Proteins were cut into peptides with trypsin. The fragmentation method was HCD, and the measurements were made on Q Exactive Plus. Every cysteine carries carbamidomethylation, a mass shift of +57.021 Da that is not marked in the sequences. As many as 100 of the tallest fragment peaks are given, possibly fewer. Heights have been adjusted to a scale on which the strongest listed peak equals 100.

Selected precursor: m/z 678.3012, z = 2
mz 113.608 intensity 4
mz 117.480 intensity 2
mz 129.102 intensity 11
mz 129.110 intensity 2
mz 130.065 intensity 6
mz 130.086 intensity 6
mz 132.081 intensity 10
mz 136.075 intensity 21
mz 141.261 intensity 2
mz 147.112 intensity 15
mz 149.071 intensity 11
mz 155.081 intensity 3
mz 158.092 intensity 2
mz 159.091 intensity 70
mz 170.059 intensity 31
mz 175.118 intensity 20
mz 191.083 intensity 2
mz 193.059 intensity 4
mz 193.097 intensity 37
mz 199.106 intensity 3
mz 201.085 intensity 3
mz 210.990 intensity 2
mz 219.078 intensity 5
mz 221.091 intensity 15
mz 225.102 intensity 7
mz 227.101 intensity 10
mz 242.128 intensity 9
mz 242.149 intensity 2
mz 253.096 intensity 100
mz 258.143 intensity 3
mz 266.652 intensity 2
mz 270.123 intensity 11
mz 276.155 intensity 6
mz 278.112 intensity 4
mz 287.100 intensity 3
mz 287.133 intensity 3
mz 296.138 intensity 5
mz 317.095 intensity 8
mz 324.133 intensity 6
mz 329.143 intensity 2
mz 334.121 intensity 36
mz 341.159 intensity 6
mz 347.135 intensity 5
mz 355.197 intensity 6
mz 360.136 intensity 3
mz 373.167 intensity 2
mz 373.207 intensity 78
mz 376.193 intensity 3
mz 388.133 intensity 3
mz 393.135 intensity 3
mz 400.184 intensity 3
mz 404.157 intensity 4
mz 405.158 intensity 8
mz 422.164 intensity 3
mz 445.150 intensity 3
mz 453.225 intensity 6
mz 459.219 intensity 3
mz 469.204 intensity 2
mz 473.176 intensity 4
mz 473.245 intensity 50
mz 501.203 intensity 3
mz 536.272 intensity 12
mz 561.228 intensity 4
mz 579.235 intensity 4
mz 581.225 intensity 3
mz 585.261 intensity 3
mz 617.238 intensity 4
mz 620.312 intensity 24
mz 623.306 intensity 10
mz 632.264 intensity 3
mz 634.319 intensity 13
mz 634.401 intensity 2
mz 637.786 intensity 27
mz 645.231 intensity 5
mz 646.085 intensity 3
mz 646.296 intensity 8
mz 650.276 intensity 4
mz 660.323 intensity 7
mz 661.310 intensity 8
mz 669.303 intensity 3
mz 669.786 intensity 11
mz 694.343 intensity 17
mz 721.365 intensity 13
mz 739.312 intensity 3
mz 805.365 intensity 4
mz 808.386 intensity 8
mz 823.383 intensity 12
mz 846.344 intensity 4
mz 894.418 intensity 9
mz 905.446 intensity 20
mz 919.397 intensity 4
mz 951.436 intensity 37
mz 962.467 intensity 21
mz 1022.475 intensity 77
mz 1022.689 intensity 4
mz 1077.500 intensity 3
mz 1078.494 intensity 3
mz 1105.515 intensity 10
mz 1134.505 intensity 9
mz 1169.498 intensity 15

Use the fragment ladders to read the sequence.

The precursor at m/z 678.3012 with charge 2+ has a neutral mass of 1354.588 Da.

Start at 19.018 (water plus a proton) and follow the y series from the C-terminus:
y1 147.112: +128.094 = K
y2 276.155: +129.043 = E
y3 373.207: +97.052 = P
y4 536.272: +163.065 = Y
y5 623.306: +87.034 = S
y6 694.343: +71.037 = A
y7 823.383: +129.040 = E
y8 894.418: +71.035 = A
y9 951.436: +57.018 = G
y10 1022.475: +71.039 = A
y11 1169.498: +147.023 = M(+15.99)
Step from the last y ion to MH+: 186.10 = W

b ladder, read from the N-terminal end, beginning with a proton (1.007):
b2 334.121: +333.114 = perhaps M(+15.99) + W (order unknown)
b3 405.158: +71.037 = A

Spectrum assigned to WM(ox)AGAEASYPEK (calc. 1354.586 Da).

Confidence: secure, 99%
Annotation:
- 147.112: y(1) +K
- 276.155: y(2) +E
- 373.207: y(3) +P
- 536.272: y(4) +Y
- 623.306: y(5) +S
- 694.343: y(6) +A
- 823.383: y(7) +E
- 894.418: y(8) +A
- 951.436: y(9) +G
- 1022.475: y(10) +A
- 1169.498: y(11) +M(ox)
- 585.261: y(11)(2+)
- 334.121: b(2) +WM(ox)
- 405.158: b(3) +A
- 129.102: y(1)-H2O
- 130.086: y(1)-NH3
- 258.143: y(2)-H2O
- 355.197: y(3)-H2O
- 805.365: y(7)-H2O
- 1105.515: y(11)-CH4SO
- 270.123: b(2)-CH4SO
- 341.159: b(3)-CH4SO
- 919.397: b(9)-CH4SO
- 646.296: p-CH4SO(2+)
- 669.786: p-NH3(2+)
- 191.083: internal M(ox)A-CO
- 199.106: internal PE-CO
- 201.085: internal AE
- 219.078: internal M(ox)A
- 227.101: internal PE
- 329.143: internal AGAE
- 347.135: internal M(ox)AGA
- 136.075: Imm-Y
- 159.091: Imm-W